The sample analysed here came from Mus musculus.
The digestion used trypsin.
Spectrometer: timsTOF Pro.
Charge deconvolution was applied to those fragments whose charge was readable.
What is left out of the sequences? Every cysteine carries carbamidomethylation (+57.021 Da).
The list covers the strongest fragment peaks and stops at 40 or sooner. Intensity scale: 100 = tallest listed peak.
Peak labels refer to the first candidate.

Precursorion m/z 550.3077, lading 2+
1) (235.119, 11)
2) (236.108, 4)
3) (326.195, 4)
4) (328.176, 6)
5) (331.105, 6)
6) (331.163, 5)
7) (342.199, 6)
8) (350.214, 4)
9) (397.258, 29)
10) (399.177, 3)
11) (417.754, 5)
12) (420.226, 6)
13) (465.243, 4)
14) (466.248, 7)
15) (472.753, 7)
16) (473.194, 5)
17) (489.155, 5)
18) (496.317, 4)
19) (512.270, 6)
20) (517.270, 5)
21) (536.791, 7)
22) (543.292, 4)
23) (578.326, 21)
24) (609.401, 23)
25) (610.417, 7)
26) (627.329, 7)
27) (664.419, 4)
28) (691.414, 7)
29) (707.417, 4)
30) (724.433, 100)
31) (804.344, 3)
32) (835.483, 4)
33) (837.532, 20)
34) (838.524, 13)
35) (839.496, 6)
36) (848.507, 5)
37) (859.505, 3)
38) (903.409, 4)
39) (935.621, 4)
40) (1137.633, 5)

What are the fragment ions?
y3 +HIK 397.258
y4 +V 496.317
y5 +L 609.401
y6 +D 724.433
y7 +I 837.532
y6-NH3 707.417
b4-H2O 473.194
int IDL 342.199
int DLVH 465.243

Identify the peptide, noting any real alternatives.
#1 DFIDLVHIK, 99%

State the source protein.
StAR-related lipid transfer protein 6 (Stard6, P59096), residues 110 to 118.

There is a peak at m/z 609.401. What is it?
m/z 609.401 represents y5, namely the last 5 residues (LVHIK), charge 1+.